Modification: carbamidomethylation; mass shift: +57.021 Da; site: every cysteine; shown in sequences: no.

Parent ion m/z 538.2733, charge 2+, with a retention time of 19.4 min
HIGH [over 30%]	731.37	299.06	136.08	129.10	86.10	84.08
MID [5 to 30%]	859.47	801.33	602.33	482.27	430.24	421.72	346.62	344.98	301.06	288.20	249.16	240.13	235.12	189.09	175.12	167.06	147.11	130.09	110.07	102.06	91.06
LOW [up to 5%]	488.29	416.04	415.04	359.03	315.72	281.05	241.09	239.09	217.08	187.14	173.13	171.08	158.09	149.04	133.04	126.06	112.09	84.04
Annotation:
m/z 84.04: immonium E-H2O
m/z 84.08: immonium K-NH3
m/z 86.10: immonium L/I
m/z 102.06: immonium E
m/z 112.09: immonium R-NH3
m/z 158.09: y1-NH3+
m/z 175.12: y1+
m/z 189.09: a2+
m/z 217.08: b2+
m/z 288.20: y2+
m/z 421.72: y7-NH3++
m/z 430.24: y7++
m/z 488.29: y4+
m/z 602.33: y5+
m/z 731.37: y6+
m/z 859.47: y7+
Suggested sequence: SEKENAEIR
Match confidence: 0.99
Not ruled out: nothing close
Share of listed intensity explained: 42%; Cleavages seen: 6 of 8; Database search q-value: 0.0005; Protein match: T-complex protein 1 subunit eta (CCT7, Q9SF16); Precursor neutral mass: 1074.532 Da

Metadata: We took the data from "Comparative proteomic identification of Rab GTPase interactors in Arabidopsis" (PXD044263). Species: Arabidopsis thaliana. Sample details: strain: Col-0; material: roots; treatment: naphthyl acetic acid; dose: 5 µM; time: 3 days after treatment (17 days growth); medium: 0.3x Murashige and Skoog, 1% sucrose, liquid; extract: anti-GFP co-immunoprecipitation of crosslinked microsomes. The proteins underwent trypsin digestion. The instrument in this experiment was Q Exactive.